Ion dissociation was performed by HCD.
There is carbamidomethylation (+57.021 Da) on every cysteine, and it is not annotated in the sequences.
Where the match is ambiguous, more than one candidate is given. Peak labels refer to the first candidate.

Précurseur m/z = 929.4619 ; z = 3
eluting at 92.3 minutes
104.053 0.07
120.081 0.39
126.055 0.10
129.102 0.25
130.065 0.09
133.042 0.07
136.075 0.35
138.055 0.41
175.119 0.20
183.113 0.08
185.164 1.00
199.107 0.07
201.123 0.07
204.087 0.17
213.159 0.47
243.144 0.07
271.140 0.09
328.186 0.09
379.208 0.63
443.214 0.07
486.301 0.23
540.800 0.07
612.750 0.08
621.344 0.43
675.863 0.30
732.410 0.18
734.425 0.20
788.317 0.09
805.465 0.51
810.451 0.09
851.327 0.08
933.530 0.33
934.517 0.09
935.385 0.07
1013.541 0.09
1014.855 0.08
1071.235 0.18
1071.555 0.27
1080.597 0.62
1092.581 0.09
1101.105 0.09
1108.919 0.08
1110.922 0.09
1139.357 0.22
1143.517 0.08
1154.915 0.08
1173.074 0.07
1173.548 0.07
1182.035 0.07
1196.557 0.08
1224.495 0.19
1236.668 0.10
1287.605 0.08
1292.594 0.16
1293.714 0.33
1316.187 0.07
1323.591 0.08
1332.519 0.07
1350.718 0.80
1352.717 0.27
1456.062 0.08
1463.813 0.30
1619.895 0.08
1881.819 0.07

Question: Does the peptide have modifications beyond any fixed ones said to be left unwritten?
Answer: None.

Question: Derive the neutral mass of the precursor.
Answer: (m/z − 1.00728) × 3 = 2785.364 Da.

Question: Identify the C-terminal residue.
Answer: N, that is, asparagine.

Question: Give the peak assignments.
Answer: [(621.344, "y_5"), (734.425, "y_6 +I"), (805.465, "y_7 +A"), (933.530, "y_8 +Q"), (1080.597, "y_9 +F"), (540.800, "y_9++"), (1236.668, "y_11 +GV"), (1293.714, "y_12 +G"), (1350.718, "y_13 +G"), (675.863, "y_13++"), (1463.813, "y_14 +I"), (732.410, "y_14++"), (1619.895, "y_16 +GV"), (810.451, "y_16++"), (1092.581, "y_22++"), (1287.605, "y_25++ +DDC"), (213.159, "b_2 +IV"), (328.186, "b_3 +D"), (443.214, "b_4 +D"), (788.317, "b_8"), (935.385, "b_9 +F"), (1224.495, "b_12 +TMG"), (1323.591, "b_13 +V"), (185.164, "a_2"), (271.140, "internal-GGGV"), (104.053, "imm M"), (120.081, "imm F"), (133.042, "imm C(cam)")]

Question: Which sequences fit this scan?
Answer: IVDDCGGAFTMGVIGGGVFQAIKGFRN, high, 99%